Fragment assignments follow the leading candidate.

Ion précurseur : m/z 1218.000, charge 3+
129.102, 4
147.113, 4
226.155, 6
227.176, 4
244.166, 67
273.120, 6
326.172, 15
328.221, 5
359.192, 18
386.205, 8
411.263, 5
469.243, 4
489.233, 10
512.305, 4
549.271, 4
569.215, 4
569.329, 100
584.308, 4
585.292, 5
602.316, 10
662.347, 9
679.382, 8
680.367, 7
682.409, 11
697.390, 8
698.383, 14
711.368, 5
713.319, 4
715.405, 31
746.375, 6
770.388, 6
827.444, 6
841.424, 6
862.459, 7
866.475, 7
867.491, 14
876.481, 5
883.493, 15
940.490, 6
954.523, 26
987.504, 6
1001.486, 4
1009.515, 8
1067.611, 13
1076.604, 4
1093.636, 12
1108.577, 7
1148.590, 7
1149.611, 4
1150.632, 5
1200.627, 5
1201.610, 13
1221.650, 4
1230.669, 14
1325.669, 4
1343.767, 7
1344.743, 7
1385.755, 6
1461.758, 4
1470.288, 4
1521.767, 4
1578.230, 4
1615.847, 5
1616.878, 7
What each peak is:
- 147.113: y1 +K
- 244.166: y2 +P
- 359.192: y3 +D
- 569.329: y5 +PI
- 682.409: y6 +I
- 867.491: y8 +GQ
- 954.523: y9 +S
- 1067.611: y10 +I
- 1230.669: y11 +Y
- 1343.767: y12 +L
- 1615.847: y15 +GNT
- 227.176: b2 +II
- 328.221: b3 +T
- 715.405: b7
- 883.493: b9 +PA
- 1093.636: b11 +PI
- 1150.632: b12 +G
- 129.102: y1-H2O
- 226.155: y2-H2O
- 411.263: b4-H2O
- 512.305: b5-H2O
- 697.390: b7-H2O
- 698.383: b7-NH3
- 866.475: b9-NH3
- 1076.604: b11-NH3
- 273.120: TGN internal
- 326.172: PID internal
- 386.205: LTGN internal
Leading candidate: IITTTNAPAPIGPYNQAVLTGNTLYISGQIPIDPK (confident)
PTMs: none
Formula: C166H267N41O51
Calculated mass: 3650.9560 Da
Matched intensity: 67%
Species: Cellulophaga lytica
Observed mass: 3650.978 Da
Order not shown by the fragments: T4-A7, P8-A9, P10-I11, P13-T20, G21-T23, G28-Q29, P31-I32

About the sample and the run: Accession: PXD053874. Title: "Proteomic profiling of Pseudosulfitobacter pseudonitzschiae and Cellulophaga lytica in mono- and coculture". The study's record names Cellulophaga lytica and Pseudosulfitobacter pseudonitzschiae. Experimental condition: material: cells from agar colonies; medium: RMAR agar (1.2% agar). Protein digestion was performed with trypsin. MS instrument: Orbitrap Exploris 480 | fragmentation: HCD.